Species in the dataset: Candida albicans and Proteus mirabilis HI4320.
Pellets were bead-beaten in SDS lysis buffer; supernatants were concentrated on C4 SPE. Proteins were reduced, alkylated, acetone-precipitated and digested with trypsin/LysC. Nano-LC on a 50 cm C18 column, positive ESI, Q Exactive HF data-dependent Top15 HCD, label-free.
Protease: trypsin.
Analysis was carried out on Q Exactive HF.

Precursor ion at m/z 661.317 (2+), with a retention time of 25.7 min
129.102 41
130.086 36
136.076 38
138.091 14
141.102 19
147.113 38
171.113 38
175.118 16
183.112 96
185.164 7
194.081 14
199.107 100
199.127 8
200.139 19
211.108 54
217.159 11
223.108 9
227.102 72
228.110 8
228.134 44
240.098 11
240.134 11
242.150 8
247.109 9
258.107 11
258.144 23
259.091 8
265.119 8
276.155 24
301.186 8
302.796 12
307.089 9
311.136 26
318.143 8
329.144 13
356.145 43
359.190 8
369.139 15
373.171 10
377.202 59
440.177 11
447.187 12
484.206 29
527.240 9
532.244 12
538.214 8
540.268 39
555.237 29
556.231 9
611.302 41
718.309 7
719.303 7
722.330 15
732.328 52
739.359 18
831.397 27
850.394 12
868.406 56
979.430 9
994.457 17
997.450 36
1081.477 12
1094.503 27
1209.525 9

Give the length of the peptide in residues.
11 residues in total.

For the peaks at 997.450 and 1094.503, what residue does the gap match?
For a gap of 97.053, the match is proline (P), with residue mass 97.053.

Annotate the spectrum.
y1 +K	147.113
y2 +E	276.155
y3 +T	377.202
y4 +Y	540.268
y5 +A	611.302
y6 +Q	739.359
y7 +E	868.406
y8 +E	997.450
y9 +P	1094.503
b2 +LN	228.134
y1-H2O	129.102
y1-NH3	130.086
y2-H2O	258.144
y3-H2O	359.190
y6-NH3	722.330
y7-H2O	850.394
y8-H2O	979.430
b2-NH3	211.108
a2	200.139
int EQA-H2O	311.136
int EQA	329.144
int PEE	356.145
int PEEQ	484.206
int PEEQA	555.237
int PEEQAY	718.309
imm. Y	136.076

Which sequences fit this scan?
LNPEEQAYTEK (secure)
Further peaks fit a co-eluting peptide: LGASYVAENNER (2+), giving b2 171.113, y1 175.118, b3 242.150, y4 532.244, y6 732.328, y7 831.397, y8 994.457